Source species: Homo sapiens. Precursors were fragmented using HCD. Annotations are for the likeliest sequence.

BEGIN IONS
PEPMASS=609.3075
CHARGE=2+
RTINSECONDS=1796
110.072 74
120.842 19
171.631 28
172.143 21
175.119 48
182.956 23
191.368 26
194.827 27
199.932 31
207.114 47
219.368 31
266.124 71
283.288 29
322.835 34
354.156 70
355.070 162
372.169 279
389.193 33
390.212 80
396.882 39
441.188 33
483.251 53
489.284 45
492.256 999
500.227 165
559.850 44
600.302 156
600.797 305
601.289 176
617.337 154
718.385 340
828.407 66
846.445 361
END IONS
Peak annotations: Imm-H 110.072, y1 175.119, a2 207.114, internal-HQ 266.124, b3-18 354.156, b3 372.169, y3 390.212, y8-18^2 483.251, y4 489.284, y8^2 492.256, b4 500.227, precursor-18^2 600.302, precursor-17^2 600.797, y5 617.337, y6 718.385, b7 828.407, y7 846.445
Call: SFHQTQVSQR
How sure: 99%
Modifications: none
Molecular formula: C51H80N18O17
Precursor mass error: +4.6 ppm
Explained intensity: 81%
Protein: FAST kinase domain-containing protein 4 (TBRG4, Q969Z0)
Residues whose order the peaks leave open: S1-F2, S8-Q9